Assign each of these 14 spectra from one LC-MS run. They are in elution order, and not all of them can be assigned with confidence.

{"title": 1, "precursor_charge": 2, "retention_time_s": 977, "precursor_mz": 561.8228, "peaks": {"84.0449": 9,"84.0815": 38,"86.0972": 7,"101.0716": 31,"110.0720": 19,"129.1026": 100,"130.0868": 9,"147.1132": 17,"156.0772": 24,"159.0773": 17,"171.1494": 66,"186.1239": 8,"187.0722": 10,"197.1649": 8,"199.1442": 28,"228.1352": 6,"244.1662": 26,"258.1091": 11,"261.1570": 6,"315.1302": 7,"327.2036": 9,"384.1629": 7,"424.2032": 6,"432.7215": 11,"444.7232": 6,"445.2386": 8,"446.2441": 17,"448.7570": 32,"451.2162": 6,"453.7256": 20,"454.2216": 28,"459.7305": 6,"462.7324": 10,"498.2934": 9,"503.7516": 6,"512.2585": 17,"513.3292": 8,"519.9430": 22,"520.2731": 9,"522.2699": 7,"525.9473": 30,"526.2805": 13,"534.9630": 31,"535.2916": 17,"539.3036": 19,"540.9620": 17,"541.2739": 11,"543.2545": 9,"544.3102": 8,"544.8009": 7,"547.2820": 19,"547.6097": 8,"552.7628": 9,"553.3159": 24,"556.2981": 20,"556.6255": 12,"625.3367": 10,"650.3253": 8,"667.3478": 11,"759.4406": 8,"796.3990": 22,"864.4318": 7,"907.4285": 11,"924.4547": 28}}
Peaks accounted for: 156.0772 -> y1 +H | 384.1629 -> y3 +NN | 512.2585 -> y4 +K | 625.3367 -> y5 +L | 864.4318 -> y7-NH3 | 432.7215 -> y7-NH3++ | 553.3159 -> prec-NH3++ | 84.0449 -> Q-NH3 immonium | 84.0815 -> K-NH3 immonium | 86.0972 -> L/I immonium | 101.0716 -> Q immonium | 110.0720 -> H immonium
Peptide call: KIQQLKNNH
Posterior probability: 0.90
Modifications: none
Protein match: ATPase inhibitor, mitochondrial (Atp5if1, O35143)
Species: Mus musculus
Residues whose order the peaks leave open: K1-Q4
Probable co-eluting peptide: VVQEQGTHPK (2+, m/z 561.80): 147.1132 -> y1 | 199.1442 -> b2 | 244.1662 -> y2 | 327.2036 -> b3 | 667.3478 -> y6 | 796.3990 -> y7 | 924.4547 -> y8

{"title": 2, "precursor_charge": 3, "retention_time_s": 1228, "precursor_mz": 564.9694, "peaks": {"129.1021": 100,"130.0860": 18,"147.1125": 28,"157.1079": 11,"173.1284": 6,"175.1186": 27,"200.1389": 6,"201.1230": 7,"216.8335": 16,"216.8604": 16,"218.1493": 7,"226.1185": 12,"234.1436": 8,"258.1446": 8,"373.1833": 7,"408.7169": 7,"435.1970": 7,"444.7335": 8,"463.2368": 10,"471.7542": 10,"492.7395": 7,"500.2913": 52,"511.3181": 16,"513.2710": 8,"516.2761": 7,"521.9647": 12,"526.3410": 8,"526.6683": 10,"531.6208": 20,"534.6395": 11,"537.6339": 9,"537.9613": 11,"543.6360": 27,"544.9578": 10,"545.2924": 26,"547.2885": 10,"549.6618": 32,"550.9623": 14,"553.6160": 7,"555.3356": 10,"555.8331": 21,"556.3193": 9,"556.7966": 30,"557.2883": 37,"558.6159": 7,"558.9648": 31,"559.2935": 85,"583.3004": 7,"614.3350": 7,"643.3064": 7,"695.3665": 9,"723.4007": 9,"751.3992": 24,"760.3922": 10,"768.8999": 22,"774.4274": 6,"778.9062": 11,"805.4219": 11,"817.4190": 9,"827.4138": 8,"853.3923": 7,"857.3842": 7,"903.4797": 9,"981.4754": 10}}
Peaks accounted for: 175.1186 -> y1 +R | 471.7542 -> y7++ | 695.3665 -> y12++ | 768.8999 -> y13++ +F | 614.3350 -> b6 | 751.3992 -> b7 +H | 444.7335 -> b8++ +H | 157.1079 -> y1-H2O | 463.2368 -> y7-NH3++ | 760.3922 -> y13-NH3++ | 723.4007 -> a7 | 558.9648 -> prec-H2O+++ | 559.2935 -> prec-NH3+++
Peptide call: RFGGPVHHQAQRFR
Posterior probability: 0.99
Modifications: none
Protein match: ELAV-like protein 1 (Elavl1, P70372)
Species: Mus musculus
Residues whose order the peaks leave open: G3-V6, Q9-F13

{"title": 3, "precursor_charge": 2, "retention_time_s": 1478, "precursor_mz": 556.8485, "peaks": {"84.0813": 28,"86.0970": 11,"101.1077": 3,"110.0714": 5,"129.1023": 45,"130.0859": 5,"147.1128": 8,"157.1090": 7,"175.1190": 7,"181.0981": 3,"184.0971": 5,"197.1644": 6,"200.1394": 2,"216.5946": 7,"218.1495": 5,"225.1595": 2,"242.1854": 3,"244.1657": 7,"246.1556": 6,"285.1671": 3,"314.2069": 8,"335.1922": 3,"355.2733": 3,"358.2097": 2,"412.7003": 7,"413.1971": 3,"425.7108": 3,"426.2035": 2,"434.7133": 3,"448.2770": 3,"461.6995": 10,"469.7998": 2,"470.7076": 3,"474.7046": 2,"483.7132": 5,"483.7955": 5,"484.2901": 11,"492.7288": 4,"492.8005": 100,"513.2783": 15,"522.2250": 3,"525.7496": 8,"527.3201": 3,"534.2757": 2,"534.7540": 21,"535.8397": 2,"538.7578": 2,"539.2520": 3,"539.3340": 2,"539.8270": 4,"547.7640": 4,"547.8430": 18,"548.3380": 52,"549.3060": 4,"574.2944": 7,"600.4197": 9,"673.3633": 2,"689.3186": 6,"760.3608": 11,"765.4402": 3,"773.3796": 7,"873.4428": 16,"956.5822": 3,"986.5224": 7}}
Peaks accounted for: 147.1128 -> y1 +K | 218.1495 -> y2 +A | 600.4197 -> y5 +RII | 956.5822 -> y8 +QLD | 285.1671 -> b2 +RQ | 513.2783 -> b4 +LD | 335.1922 -> b5++ +R | 448.2770 -> b7++ +II | 483.7955 -> b8++ +A | 129.1023 -> y1-H2O | 130.0859 -> y1-NH3 | 200.1394 -> y2-H2O | 314.2069 -> y3-NH3 | 765.4402 -> b6-NH3 | 547.8430 -> prec-H2O++ | 548.3380 -> prec-NH3++ | 84.0813 -> K-NH3 immonium | 86.0970 -> L/I immonium | 101.1077 -> K immonium
Peptide call: RQLDRIIAK
Posterior probability: 0.99
Modifications: none
Protein match: ATP-dependent RNA helicase DHX15 (Dhx15, O35286)
Species: Mus musculus
Residues whose order the peaks leave open: L3-D4

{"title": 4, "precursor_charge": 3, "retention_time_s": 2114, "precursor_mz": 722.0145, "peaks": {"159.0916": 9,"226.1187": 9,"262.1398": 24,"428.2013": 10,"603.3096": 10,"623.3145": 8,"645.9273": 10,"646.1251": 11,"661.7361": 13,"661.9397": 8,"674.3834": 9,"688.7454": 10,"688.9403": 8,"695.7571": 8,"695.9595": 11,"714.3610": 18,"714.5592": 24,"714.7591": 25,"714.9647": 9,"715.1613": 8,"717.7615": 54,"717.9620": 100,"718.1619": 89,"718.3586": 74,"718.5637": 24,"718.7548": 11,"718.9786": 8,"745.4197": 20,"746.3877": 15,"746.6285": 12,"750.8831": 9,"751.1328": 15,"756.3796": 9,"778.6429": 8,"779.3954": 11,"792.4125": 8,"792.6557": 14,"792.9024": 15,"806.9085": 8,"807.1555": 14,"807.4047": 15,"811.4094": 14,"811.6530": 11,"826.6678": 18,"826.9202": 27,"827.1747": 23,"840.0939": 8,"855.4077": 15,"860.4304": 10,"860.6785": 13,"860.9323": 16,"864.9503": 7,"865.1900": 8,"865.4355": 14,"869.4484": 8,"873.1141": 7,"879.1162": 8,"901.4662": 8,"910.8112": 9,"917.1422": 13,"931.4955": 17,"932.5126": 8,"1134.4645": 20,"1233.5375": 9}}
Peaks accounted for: 674.3834 -> y5 | 745.4197 -> y6 +A | 931.4955 -> y7 +W | 1134.4645 -> b12 | 1233.5375 -> b13 +V | 159.0916 -> W immonium
Peptide call: GSERPSSSSGSDVWAEERIK
Posterior probability: 0.60
Not ruled out: something unlisted, probability 0.40

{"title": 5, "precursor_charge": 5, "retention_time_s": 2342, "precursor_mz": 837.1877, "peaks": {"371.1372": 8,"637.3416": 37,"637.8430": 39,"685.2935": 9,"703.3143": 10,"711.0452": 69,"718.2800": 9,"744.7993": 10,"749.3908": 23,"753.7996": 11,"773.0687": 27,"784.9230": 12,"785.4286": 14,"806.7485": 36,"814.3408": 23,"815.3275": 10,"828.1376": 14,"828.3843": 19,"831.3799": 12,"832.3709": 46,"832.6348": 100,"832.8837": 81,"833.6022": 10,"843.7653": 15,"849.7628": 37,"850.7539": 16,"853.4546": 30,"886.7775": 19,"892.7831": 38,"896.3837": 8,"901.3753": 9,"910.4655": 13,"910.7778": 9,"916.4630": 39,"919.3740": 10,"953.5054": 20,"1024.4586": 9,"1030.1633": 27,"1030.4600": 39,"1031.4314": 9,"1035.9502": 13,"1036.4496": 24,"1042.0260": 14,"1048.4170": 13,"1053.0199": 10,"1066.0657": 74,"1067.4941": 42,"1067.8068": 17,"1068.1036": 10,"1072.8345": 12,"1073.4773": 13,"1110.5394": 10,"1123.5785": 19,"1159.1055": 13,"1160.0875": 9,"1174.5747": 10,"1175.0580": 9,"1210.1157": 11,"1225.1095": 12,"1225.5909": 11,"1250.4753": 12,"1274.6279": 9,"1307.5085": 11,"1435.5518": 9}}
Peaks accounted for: 784.9230 -> y16++ | 853.4546 -> y17++ +H | 953.5054 -> y19++ +SL | 1066.0657 -> y21++ +PQ | 711.0452 -> y21+++ | 1123.5785 -> y22++ +D | 749.3908 -> y22+++ | 1159.1055 -> y23++ +A | 773.0687 -> y23+++ | 806.7485 -> y24+++ +T | 849.7628 -> y25+++ +E | 892.7831 -> y26+++ +E | 916.4630 -> y27+++ +A | 703.3143 -> b6 | 919.3740 -> b8 +ES | 1048.4170 -> b9 +E | 1250.4753 -> b11 +SD | 1307.5085 -> b12 +G | 1435.5518 -> b13 +Q | 718.2800 -> b13++ | 753.7996 -> b14++ +A | 371.1372 -> b3-H2O | 685.2935 -> b6-H2O | 814.3408 -> b7-H2O | 815.3275 -> b7-NH3 | 901.3753 -> b8-H2O | 744.7993 -> b14-H2O++ | 833.6022 -> prec-H2O^5 | 785.4286 -> y16++ isotope
Peptide call: EMQDKAESESDGQAEETADPQSLHSGRSPAPVQTATTAPK
Posterior probability: 0.90
Modifications: none
Protein match: Eukaryotic translation initiation factor 4 gamma 3 (Eif4g3, Q80XI3)
Species: Mus musculus
Residues whose order the peaks leave open: E1-A6, E7-S8, S10-D11, P20-Q21, S22-L23, S25-K40

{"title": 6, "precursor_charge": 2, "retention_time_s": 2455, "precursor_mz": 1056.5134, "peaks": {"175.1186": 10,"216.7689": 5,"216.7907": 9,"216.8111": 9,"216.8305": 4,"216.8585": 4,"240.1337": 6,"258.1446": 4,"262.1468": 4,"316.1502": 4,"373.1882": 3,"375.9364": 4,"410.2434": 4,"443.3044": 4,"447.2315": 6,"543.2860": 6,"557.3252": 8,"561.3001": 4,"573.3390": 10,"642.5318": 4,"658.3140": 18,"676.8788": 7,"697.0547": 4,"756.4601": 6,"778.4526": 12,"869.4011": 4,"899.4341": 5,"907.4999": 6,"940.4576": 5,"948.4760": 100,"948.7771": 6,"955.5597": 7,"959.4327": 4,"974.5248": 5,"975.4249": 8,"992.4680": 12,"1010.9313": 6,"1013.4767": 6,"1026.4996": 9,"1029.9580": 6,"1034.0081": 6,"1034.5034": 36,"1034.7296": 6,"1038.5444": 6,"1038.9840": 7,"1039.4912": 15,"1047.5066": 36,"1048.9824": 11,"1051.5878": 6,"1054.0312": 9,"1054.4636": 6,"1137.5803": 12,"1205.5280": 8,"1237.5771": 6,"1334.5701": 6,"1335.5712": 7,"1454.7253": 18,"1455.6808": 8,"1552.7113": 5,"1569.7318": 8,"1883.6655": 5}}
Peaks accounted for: 175.1186 -> y1 +R | 262.1468 -> y2 +S | 778.4526 -> y6 | 907.4999 -> y7 +E | 1137.5803 -> y9 +TE | 1454.7253 -> y12 +STE | 1569.7318 -> y13 +D | 948.4760 -> y16++ +VAR | 316.1502 -> b3 +TDV | 543.2860 -> b5 +AR | 658.3140 -> b6 +D | 975.4249 -> b9 +STE | 1205.5280 -> b11 +TE | 1334.5701 -> b12 +E | 869.4011 -> b15++ +QKF | 1552.7113 -> y13-NH3 | 1047.5066 -> prec-H2O++ | 1335.5712 -> b12 isotope
Peptide call: TDVARDSTETEEQKFLSR
Posterior probability: 0.99
Modifications: none
Protein match: Protein PRRC2C (Prrc2c, Q3TLH4)
Species: Mus musculus
Residues whose order the peaks leave open: T1-D2, A4-R5, S7-E9, T10-E11, Q13-F15

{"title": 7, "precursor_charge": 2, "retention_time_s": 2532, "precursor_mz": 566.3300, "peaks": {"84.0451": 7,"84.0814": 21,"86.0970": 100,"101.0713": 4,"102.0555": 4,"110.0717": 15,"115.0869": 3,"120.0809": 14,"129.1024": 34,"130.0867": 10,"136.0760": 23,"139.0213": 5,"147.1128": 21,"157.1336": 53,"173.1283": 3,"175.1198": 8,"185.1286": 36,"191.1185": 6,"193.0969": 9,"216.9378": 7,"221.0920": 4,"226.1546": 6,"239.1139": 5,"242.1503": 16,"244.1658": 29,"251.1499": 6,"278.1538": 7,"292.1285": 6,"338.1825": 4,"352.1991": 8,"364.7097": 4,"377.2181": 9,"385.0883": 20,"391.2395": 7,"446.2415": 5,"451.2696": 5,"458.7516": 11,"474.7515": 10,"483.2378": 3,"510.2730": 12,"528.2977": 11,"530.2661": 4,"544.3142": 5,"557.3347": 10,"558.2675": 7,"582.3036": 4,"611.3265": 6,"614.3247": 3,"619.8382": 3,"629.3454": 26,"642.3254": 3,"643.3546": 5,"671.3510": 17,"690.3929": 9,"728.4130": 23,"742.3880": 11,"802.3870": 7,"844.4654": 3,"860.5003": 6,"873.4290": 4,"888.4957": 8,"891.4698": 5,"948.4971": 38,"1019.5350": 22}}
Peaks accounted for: 147.1128 -> y1 +K | 244.1658 -> y2 +P | 690.3929 -> b6 | 888.4957 -> b8 +PT | 129.1024 -> y1-H2O | 130.0867 -> y1-NH3 | 226.1546 -> y2-H2O | 860.5003 -> a8 | 557.3347 -> prec-H2O++ | 84.0814 -> K-NH3 immonium | 86.0970 -> L/I immonium | 136.0760 -> Y immonium
Peptide call: GLRYSLPTPK
Posterior probability: 0.90
Modifications: none
Protein match: RNA-binding protein NOB1 (Nob1, Q8BW10)
Species: Mus musculus
Residues whose order the peaks leave open: G1-L6, P7-T8

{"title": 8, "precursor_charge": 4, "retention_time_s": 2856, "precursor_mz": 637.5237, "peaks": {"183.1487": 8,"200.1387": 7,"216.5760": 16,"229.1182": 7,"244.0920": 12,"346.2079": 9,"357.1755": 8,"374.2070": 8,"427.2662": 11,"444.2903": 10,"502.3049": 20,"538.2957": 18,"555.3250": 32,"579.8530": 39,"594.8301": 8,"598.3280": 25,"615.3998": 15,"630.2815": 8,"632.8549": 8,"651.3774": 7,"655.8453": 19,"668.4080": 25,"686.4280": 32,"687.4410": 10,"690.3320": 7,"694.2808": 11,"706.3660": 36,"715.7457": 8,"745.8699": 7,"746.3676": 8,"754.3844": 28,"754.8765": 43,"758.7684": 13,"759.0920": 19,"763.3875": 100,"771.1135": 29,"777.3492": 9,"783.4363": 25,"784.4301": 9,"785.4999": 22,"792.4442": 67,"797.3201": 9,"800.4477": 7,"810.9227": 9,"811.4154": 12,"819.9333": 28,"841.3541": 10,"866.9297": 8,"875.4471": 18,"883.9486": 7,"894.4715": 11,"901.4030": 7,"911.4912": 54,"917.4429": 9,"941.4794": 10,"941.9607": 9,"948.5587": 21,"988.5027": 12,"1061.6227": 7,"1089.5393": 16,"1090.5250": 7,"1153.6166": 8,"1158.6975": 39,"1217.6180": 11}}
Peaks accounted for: 694.2808 -> y5 | 841.3541 -> y6 +F | 901.4030 -> b7 | 797.3201 -> b13++ | 630.2815 -> y5-CH4SO | 777.3492 -> y6-CH4SO
Peptide call: HHHENFVGYQDDNLFQDEM[Oxidation]R
Posterior probability: 0.60
Not ruled out: something unlisted, probability 0.40
Probable co-eluting peptide: KANLQIDQINTDLNLERSHAQK (4+, m/z 638.09): 200.1387 -> b2 | 346.2079 -> y3 | 427.2662 -> b4 | 555.3250 -> b5 | 668.4080 -> b6 | 783.4363 -> b7 | 911.4912 -> b8

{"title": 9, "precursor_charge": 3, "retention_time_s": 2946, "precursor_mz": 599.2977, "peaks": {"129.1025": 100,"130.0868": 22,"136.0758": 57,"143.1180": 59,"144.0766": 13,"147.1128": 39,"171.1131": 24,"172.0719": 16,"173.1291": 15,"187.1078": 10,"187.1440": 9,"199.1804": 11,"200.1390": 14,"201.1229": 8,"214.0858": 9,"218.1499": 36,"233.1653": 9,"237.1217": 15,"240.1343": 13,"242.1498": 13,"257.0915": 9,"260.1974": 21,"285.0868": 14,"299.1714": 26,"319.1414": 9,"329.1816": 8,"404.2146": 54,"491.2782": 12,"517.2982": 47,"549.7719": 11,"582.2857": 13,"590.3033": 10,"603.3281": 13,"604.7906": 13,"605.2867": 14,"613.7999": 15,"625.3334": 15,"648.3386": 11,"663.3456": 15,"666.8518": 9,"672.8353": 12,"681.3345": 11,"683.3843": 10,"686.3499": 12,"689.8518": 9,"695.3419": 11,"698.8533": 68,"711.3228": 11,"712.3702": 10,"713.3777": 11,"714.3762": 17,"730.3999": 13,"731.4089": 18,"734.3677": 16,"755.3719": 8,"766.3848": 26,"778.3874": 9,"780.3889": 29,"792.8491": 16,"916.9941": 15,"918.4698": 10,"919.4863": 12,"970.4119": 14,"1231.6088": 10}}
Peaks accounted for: 237.1217 -> y2 +FA | 171.1131 -> b2 +AV | 299.1714 -> b3 +Q | 663.3456 -> b6 +VHQ | 778.3874 -> b7 +D | 625.3334 -> b11++ | 698.8533 -> b12++ +M[Oxidation] | 780.3889 -> b13++ +Y | 517.2982 -> b5-H2O | 689.8518 -> b12-H2O++ | 143.1180 -> a2 | 136.0758 -> Y immonium
Peptide call: AVQVHQDTLRTM[Oxidation]YFA
Posterior probability: 0.99
Modifications: oxidation on M12
Residues whose order the peaks leave open: A1-V2, V4-Q6, T8-T11, F14-A15

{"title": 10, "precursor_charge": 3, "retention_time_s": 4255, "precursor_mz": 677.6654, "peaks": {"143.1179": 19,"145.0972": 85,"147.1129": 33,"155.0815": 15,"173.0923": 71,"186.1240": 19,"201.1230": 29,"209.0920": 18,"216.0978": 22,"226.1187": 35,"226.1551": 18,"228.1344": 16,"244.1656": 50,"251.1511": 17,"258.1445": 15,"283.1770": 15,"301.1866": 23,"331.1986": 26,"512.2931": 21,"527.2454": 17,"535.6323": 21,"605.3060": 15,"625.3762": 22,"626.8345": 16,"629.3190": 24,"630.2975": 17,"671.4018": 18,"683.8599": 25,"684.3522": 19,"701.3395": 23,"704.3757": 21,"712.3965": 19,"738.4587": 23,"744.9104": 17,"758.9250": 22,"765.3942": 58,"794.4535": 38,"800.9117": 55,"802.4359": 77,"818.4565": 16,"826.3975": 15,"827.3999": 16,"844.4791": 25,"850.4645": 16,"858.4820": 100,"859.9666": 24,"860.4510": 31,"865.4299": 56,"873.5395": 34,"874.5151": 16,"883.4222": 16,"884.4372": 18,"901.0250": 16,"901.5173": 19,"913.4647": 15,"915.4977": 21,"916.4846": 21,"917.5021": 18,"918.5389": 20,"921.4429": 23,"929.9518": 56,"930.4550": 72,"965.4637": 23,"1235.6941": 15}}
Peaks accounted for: 147.1129 -> y1 +K | 244.1656 -> y2 +P | 331.1986 -> y3 +S | 827.3999 -> y7 | 626.8345 -> y11++ | 683.8599 -> y12++ +N | 765.3942 -> y13++ +Y | 800.9117 -> y14++ +A | 865.4299 -> y15++ +E | 929.9518 -> y16++ +E | 965.4637 -> y17++ +A | 173.0923 -> b2 +TA | 226.1551 -> y2-H2O | 921.4429 -> y16-NH3++ | 155.0815 -> b2-H2O | 145.0972 -> a2 | 930.4550 -> y16++ isotope
Peptide call: TAEEAYNAVVRYFGESPK
Posterior probability: 0.99
Modifications: none
Protein match: Formin-like protein 3 (Fmnl3, Q6ZPF4)
Species: Mus musculus
Residues whose order the peaks leave open: A8-R11, Y12-E15

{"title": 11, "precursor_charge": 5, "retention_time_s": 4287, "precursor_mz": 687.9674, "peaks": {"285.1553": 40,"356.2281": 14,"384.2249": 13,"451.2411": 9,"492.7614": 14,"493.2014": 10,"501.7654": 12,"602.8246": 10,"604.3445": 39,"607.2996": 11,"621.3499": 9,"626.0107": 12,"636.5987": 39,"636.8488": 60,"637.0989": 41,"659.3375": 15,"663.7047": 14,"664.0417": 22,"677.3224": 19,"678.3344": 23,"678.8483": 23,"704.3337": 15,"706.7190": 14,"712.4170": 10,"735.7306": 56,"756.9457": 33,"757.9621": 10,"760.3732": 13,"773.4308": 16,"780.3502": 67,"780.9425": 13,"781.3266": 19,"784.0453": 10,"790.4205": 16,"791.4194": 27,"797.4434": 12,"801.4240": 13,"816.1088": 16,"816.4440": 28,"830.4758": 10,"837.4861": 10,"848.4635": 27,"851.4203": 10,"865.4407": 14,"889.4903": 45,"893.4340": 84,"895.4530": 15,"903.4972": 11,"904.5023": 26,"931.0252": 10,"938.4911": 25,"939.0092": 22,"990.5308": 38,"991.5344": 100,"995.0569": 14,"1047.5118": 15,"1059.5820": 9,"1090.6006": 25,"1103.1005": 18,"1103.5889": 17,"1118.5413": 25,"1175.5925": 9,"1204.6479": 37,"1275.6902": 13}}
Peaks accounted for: 604.3445 -> y5 | 712.4170 -> y12++ | 780.9425 -> y13++ +H | 837.4861 -> y14++ +L | 626.0107 -> y16+++ +SD | 995.0569 -> y17++ +L | 663.7047 -> y17+++ | 1059.5820 -> y18++ +E | 706.7190 -> y18+++ | 1103.1005 -> y19++ +S | 735.7306 -> y19+++ | 773.4308 -> y20+++ +L | 816.1088 -> y22+++ +GA | 848.4635 -> y23+++ +P | 780.3502 -> b7 | 893.4340 -> b8 +L | 1047.5118 -> b10 +PG | 1118.5413 -> b11 +A | 801.4240 -> y7-NH3 | 865.4407 -> a8 | 664.0417 -> y17+++ isotope | 816.4440 -> y22+++ isotope
Peptide call: AVEHLDDLPGALSELSDLHAHKLRVDPVNFK
Posterior probability: 0.90
Modifications: none
Protein match: Hemoglobin subunit alpha (HBA, P01966)
Species: Bos taurus
Residues whose order the peaks leave open: A1-D7, S16-D17, A20-D26, P27-K31

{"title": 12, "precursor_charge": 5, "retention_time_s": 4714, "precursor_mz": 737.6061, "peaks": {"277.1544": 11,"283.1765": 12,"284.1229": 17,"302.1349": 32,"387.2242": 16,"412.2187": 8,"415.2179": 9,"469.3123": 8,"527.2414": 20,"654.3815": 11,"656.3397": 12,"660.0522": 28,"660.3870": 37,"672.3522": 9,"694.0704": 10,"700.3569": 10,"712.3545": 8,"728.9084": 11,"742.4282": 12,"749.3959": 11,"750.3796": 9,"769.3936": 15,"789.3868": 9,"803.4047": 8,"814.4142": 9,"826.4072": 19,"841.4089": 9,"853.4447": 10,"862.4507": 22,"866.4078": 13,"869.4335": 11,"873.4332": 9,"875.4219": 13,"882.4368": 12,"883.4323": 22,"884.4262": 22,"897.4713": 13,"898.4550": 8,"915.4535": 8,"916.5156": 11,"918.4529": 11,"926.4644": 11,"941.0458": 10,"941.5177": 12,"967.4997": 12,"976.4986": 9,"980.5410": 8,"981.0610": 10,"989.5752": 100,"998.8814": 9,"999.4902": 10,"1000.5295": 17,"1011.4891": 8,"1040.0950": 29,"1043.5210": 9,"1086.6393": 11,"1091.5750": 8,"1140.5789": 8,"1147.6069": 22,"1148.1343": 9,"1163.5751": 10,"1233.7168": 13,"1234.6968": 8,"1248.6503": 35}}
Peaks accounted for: 469.3123 -> y4 | 1086.6393 -> y9 | 1233.7168 -> y10 +F | 742.4282 -> y12++ +HL | 941.0458 -> y16++ | 989.5752 -> y17++ +P | 660.0522 -> y17+++ | 1040.0950 -> y18++ +T | 302.1349 -> b3 +VSD | 415.2179 -> b4 +I | 803.4047 -> b14++ | 981.0610 -> y17-NH3++ | 284.1229 -> b3-H2O | 387.2242 -> a4 | 660.3870 -> y17+++ isotope
Peptide call: VSDIYLSKEQINSQTPGNLLHLFFTNVRPPKK
Posterior probability: 0.90
Modifications: none
Protein match: HECT domain E3 ubiquitin protein ligase 4 (Hectd4, E9Q2E4)
Species: Mus musculus
Residues whose order the peaks leave open: V1-D3, Y5-Q14, G17-L20, H21-L22, F24-R28, P29-K32

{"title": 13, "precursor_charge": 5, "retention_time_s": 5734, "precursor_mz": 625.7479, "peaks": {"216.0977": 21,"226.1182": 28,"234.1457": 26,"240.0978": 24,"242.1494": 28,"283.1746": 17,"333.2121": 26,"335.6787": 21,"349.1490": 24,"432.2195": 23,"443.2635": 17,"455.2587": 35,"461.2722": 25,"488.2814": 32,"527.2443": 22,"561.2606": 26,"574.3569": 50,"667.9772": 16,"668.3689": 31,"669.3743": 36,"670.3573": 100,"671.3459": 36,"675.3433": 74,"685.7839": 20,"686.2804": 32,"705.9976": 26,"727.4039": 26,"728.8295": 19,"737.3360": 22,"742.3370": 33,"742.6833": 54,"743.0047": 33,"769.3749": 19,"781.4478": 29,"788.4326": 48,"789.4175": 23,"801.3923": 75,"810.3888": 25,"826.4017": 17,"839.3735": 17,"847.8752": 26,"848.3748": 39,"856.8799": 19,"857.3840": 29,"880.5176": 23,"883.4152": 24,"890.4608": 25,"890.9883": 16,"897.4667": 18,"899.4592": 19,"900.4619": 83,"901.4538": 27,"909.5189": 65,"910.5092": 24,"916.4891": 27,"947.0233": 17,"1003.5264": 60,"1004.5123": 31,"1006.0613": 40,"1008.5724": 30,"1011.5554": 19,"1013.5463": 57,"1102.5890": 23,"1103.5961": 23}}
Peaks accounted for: 234.1457 -> y2 +SK | 333.2121 -> y3 +V | 461.2722 -> y4 +Q | 574.3569 -> y5 +I | 670.3573 -> b6 | 335.6787 -> b6++ | 801.3923 -> b7 +M | 900.4619 -> b8 +V | 1013.5463 -> b9 +I | 443.2635 -> y4-H2O | 226.1182 -> b2-H2O | 789.4175 -> b14-H2O++ | 668.3689 -> internal-PTRELA
Peptide call: KDNIQAMVIVPTRELALQVSQICIQVSK
Posterior probability: 0.90
Modifications: none
Protein match: Probable ATP-dependent RNA helicase DDX6 (Ddx6, P54823)
Species: Mus musculus
Residues whose order the peaks leave open: K1-A6, V10-C23, S27-K28

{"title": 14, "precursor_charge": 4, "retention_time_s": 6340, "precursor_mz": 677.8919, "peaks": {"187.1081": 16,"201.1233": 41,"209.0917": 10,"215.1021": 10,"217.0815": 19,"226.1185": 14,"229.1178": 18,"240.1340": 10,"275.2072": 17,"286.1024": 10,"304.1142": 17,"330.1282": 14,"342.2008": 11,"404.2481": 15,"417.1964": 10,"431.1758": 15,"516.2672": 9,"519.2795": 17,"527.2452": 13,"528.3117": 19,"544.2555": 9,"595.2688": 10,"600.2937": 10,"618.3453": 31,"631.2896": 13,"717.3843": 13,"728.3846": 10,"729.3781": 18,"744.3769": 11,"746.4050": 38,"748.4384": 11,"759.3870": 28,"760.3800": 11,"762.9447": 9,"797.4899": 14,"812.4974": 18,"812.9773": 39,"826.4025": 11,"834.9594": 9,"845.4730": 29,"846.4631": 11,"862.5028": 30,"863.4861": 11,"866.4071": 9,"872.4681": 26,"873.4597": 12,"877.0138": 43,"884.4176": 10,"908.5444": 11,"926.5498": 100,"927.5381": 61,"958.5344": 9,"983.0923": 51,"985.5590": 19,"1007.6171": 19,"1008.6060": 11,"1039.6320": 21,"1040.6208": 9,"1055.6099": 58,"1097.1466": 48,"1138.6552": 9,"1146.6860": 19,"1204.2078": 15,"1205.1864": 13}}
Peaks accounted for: no ion series assigned
Peptide call: not identified

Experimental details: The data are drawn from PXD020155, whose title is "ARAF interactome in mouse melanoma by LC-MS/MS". Sample source (organism): Mus musculus. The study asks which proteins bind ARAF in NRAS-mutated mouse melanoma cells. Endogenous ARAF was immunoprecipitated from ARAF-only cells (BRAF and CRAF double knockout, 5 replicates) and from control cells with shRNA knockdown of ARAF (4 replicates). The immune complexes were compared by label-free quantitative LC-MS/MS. Sample conditions: strain: NRAS-mutated mouse melanoma cells; material: cultured melanoma cells; medium: HAM F-12 with 10% fetal bovine serum; extract: anti-ARAF immunoprecipitation, on-bead tryptic digest. The protease used was trypsin. Measured on Q Exactive HF-X (HCD).